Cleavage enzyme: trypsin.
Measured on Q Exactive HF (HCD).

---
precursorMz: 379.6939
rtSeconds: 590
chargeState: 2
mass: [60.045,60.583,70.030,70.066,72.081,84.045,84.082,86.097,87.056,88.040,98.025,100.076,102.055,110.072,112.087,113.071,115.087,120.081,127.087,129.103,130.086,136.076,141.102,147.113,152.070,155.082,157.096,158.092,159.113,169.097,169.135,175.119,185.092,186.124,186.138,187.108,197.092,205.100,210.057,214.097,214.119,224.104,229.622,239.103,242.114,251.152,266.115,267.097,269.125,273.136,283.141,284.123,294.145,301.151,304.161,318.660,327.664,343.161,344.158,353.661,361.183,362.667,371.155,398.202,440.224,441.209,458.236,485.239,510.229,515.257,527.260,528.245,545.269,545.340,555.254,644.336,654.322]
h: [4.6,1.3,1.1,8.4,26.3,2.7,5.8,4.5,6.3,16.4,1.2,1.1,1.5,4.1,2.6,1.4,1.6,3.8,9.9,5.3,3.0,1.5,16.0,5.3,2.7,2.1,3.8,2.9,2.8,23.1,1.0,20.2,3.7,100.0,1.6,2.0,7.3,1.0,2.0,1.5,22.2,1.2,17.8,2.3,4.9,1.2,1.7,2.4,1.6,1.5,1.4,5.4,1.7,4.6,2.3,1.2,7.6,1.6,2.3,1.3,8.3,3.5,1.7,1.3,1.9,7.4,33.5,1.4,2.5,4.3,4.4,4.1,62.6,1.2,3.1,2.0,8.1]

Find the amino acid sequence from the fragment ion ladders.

Precursor (2+) at m/z 379.6939: neutral mass 757.373 Da.

Stepping through the y ions from the C-terminus, beginning from water plus a proton (19.018):
y1 175.119: +156.101 = R
y2 304.161: +129.042 = E
y3 361.183: +57.022 = G
y4 458.236: +97.053 = P
y5 545.269: +87.033 = S
y6 644.336: +99.067 = V
Last y ion to whole peptide (MH+): 114.04 = N

The b series is read from the N-terminus and starts from a proton (1.007):
b2 214.119: +213.112 = a gap (could be G + R, or N + V, in either order)
b3 301.151: +87.032 = S
b4 398.202: +97.051 = P
Mass difference, last b ion to MH+ minus H2O: 342.17 = a gap (could be R + W, in either order)

It matches NVSPGER, which is 757.372 Da by calculation.

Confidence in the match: very strong, 99%
Labelled peaks:
S immonium	60.045
P immonium	70.066
V immonium	72.081
E-H2O immonium	84.045
a1	87.056
E immonium	102.055
R-NH3 immonium	112.087
internal-PG-CO	127.087
internal-PG	155.082
internal-SP-CO	157.096
y1-NH3	158.092
internal-VS-CO	159.113
internal-VS-H2O	169.097
y1	175.119
internal-SP	185.092
a2	186.124
internal-VS	187.108
b2-NH3	197.092
b2	214.119
internal-SPG-H2O	224.104
y4++	229.622
internal-SPG	242.114
y5++	273.136
b3-H2O	283.141
b3-NH3	284.123
b3	301.151
y2	304.161
y3-NH3	344.158
y3	361.183
internal-SPGE	371.155
b4	398.202
y4-H2O	440.224
y4-NH3	441.209
y4	458.236
y5-H2O	527.260
y5-NH3	528.245
y5	545.269
y6	644.336